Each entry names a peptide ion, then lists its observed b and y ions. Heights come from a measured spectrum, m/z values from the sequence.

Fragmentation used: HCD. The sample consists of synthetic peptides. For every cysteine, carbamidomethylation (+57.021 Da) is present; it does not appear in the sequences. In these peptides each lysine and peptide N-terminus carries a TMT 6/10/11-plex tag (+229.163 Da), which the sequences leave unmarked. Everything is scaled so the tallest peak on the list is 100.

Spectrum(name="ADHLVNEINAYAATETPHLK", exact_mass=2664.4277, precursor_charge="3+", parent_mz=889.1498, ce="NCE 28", peaks=[(653.851, 100, "b10(2+)"), (723.471, 73, "y4"), (618.333, 45, "b9(2+)"), (362.239, 36, "y4(2+)"), (735.383, 36, "b11(2+)"), (770.901, 36, "b12(2+)"), (856.944, 36, "b14(2+)"), (376.276, 27, "y1"), (504.769, 27, "b7(2+)"), (806.420, 27, "b13(2+)"), (824.519, 27, "y5"), (1125.646, 27, "y8"), (313.713, 18, "y3(2+)"), (416.234, 18, "b2"), (489.360, 18, "y2"), (561.311, 18, "b8(2+)"), (953.562, 18, "y6"), (971.989, 18, "b16(2+)"), (1054.609, 18, "y7"), (1196.684, 18, "y9"), (563.327, 9, "y8(2+)"), (626.419, 9, "y3"), (765.446, 9, "b5"), (921.465, 9, "b15(2+)"), (1359.747, 9, "y10")])

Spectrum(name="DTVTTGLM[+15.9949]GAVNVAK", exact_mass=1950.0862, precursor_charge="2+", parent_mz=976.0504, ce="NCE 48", peaks=[(345.197, 100, "b1"), (446.245, 91, "b2"), (376.276, 48, "y1"), (545.313, 44, "b3"), (447.313, 43, "y2"), (804.430, 38, "b6"), (646.361, 23, "b4"), (917.514, 20, "b7"), (747.409, 18, "b5"), (660.424, 15, "y4"), (546.381, 12, "y3"), (830.530, 4, "y6")])

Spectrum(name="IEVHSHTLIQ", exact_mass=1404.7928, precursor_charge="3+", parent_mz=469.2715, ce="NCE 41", peaks=[(571.365, 100, "b3"), (472.297, 95, "b2"), (708.424, 80, "b4"), (147.076, 65, "y1"), (795.456, 64, "b5"), (354.716, 20, "b4(2+)"), (466.761, 19, "b6(2+)"), (343.254, 16, "b1"), (398.232, 14, "b5(2+)"), (260.160, 8, "y2"), (517.285, 8, "b7(2+)"), (573.827, 2, "b8(2+)")])

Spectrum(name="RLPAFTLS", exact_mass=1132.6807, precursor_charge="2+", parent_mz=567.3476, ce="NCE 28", peaks=[(514.826, 100, "b7(2+)"), (458.284, 60, "b6(2+)"), (915.561, 27, "b6"), (814.514, 17, "b5"), (219.134, 12, "y2"), (407.760, 12, "b5(2+)"), (386.271, 8, "b1"), (499.355, 5, "b2"), (635.340, 5, "y6"), (667.445, 5, "b4"), (334.226, 4, "b4(2+)"), (748.424, 3, "y7"), (1028.645, 3, "b7"), (106.050, 2, "y1")])

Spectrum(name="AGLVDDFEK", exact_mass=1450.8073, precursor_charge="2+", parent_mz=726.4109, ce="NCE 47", peaks=[(358.229, 100, "b2"), (471.313, 60, "b3"), (301.207, 50, "b1"), (376.276, 38, "y1"), (800.435, 30, "b6"), (685.408, 21, "b5"), (652.387, 19, "y3"), (570.381, 13, "b4"), (505.318, 12, "y2"), (767.414, 7, "y4"), (882.441, 4, "y5"), (947.504, 2, "b7"), (981.509, 2, "y6"), (1076.546, 1, "b8")])

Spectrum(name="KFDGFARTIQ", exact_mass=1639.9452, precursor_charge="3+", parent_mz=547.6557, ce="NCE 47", peaks=[(425.265, 100, "b3(2+)"), (147.076, 71, "y1"), (453.776, 60, "b4(2+)"), (792.436, 52, "y7"), (527.310, 51, "b5(2+)"), (562.829, 25, "b6(2+)"), (294.218, 18, "b1(2+)"), (260.160, 11, "y2"), (691.403, 9, "b8(2+)"), (367.752, 7, "b2(2+)"), (1054.532, 7, "y9"), (588.346, 6, "y5"), (849.523, 6, "b3"), (587.428, 5, "b1"), (907.463, 5, "y8"), (735.415, 3, "y6"), (361.208, 2, "y3"), (517.309, 2, "y4"), (906.545, 2, "b4"), (1053.613, 2, "b5"), (259.158, 1, "y4(2+)")])

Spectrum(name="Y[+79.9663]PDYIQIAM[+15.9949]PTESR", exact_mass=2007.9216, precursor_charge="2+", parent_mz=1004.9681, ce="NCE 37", peaks=[(473.200, 100, "b1"), (685.280, 58, "b3"), (262.151, 39, "y2"), (589.294, 30, "y5"), (961.427, 22, "b5"), (175.119, 21, "y1"), (1089.486, 21, "b6"), (848.343, 20, "b4"), (1202.570, 10, "b7"), (1273.607, 10, "b8"), (391.194, 8, "y3"), (1048.509, 4, "y9"), (1536.736, 4, "y13"), (570.253, 3, "b2"), (807.367, 3, "y7"), (920.451, 3, "y8"), (1324.657, 3, "y11"), (492.241, 2, "y4"), (736.329, 2, "y6"), (1161.593, 2, "y10")])

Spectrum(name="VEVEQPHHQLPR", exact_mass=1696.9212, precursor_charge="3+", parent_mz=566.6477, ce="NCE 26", peaks=[(650.373, 100, "y5"), (814.451, 89, "b5"), (686.392, 82, "b4"), (442.746, 78, "y7(2+)"), (513.314, 55, "y4"), (524.785, 54, "b7(2+)"), (884.485, 41, "y7"), (325.690, 36, "y5(2+)"), (593.314, 34, "b8(2+)"), (713.886, 31, "b10(2+)"), (557.350, 28, "b3"), (657.344, 27, "b9(2+)"), (787.432, 26, "y6"), (272.172, 23, "y2"), (506.775, 21, "y8(2+)"), (458.281, 18, "b2"), (394.220, 16, "y6(2+)"), (1048.562, 16, "b7"), (385.256, 15, "y3"), (175.119, 9, "y1"), (620.831, 8, "y10(2+)"), (762.412, 8, "b11(2+)"), (329.239, 6, "b1"), (685.352, 6, "y11(2+)"), (571.297, 3, "y9(2+)")])

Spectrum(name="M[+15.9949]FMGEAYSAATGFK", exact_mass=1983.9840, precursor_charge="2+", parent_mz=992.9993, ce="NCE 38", peaks=[(376.276, 100, "y1"), (580.366, 63, "y3"), (681.413, 51, "y4"), (752.450, 35, "y5"), (910.520, 31, "y7"), (377.206, 30, "b1"), (523.344, 26, "y2"), (823.488, 26, "y6"), (1144.620, 18, "y9"), (1073.583, 17, "y8"), (524.274, 14, "b2"), (1330.684, 11, "y11"), (841.379, 7, "b5"), (655.315, 6, "b3"), (912.416, 6, "b6"), (1461.724, 4, "y12"), (1608.793, 4, "y13"), (712.336, 3, "b4"), (1075.479, 3, "b7"), (1273.663, 3, "y10"), (1162.511, 2, "b8")])